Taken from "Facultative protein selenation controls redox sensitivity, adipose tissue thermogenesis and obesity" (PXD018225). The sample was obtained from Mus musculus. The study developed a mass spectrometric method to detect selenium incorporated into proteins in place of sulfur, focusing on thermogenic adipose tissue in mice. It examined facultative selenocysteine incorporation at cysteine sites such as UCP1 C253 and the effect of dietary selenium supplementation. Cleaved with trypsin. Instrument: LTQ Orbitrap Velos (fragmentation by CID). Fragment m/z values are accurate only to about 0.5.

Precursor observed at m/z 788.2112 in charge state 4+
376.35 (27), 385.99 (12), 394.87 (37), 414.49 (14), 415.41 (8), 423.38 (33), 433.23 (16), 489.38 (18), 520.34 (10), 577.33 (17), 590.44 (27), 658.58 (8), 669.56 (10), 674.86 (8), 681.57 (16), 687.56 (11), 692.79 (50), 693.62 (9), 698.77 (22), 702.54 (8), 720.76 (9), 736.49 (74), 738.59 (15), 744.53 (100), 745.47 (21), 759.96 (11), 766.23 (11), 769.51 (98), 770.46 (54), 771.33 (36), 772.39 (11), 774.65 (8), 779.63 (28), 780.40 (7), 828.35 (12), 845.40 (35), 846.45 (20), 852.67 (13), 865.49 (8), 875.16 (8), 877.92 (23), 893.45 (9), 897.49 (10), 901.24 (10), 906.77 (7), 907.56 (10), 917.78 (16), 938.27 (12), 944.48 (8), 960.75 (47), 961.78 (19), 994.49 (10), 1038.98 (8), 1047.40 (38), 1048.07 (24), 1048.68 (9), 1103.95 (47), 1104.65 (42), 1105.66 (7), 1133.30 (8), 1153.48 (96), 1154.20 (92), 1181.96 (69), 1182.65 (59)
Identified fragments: 376.35 (y(1) +K[TMT6plex]) | 433.23 (y(2) +G) | 520.34 (y(3) +S) | 577.33 (y(4) +G) | 394.87 (y(6)^2 +PN) | 845.40 (y(7) +G) | 423.38 (y(7)^2) | 944.48 (y(8) +V) | 917.78 (y(17)^2) | 766.23 (y(21)^3) | 865.49 (y(24)^3 +LQG) | 669.56 (b(4)) | 1047.40 (b(18)^2) | 1103.95 (b(19)^2 +L) | 1153.48 (b(20)^2 +V) | 1181.96 (b(21)^2 +G) | 846.45 (y(7) iso1)
Match: [TMT6plex]-VQVLQGLTFTLHPGTVTALVGPNGSGK[TMT6plex]
Conf.: high, 99%
Share of listed intensity explained: 31%; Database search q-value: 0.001